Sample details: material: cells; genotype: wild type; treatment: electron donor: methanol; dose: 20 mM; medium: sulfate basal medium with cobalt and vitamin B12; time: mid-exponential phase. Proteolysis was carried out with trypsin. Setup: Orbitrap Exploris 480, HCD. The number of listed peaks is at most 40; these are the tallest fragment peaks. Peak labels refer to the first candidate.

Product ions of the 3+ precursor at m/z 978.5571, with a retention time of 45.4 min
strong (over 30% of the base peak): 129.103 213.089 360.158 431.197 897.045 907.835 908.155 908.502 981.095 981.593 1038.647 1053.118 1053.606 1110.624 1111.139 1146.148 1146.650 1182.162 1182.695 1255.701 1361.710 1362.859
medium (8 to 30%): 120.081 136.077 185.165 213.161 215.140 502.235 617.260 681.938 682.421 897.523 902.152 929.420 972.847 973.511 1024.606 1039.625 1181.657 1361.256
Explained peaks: imm F (120.081) | imm Y (136.077) | a2 (185.165) | b2 (213.161) | int(PDF) (360.158) | int(PDFA) (431.197) | int(PDFAA) (502.235) | int(PDFAAD) (617.260) | y12++ (681.938) | y6-NH3 (682.421) | y16++ (897.045) | y26+++ (907.835) | y18++ (981.095) | y18++ iso1 (981.593) | y19++ (1024.606) | y9 (1038.647) | y20++ (1053.118) | y21++ (1110.624) | y22++ (1146.148) | y23++ (1181.657) | y23++ iso1 (1182.162) | y26++ (1361.256) | y12 (1362.859)
Leading candidate: VLPDFAADGSPAPVAYPVKPIENLLLAR, fairly high
Formula: C137H217N33O38 | Theoretical neutral mass: 2932.6062 Da | Mass error: +14.7 ppm | Backbone bonds with an ion: 10 of 27 | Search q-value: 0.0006 | Protein match: Pyridine nucleotide-disulfide oxidoreductase (C3Y92_01905, A0A4P6HQ13)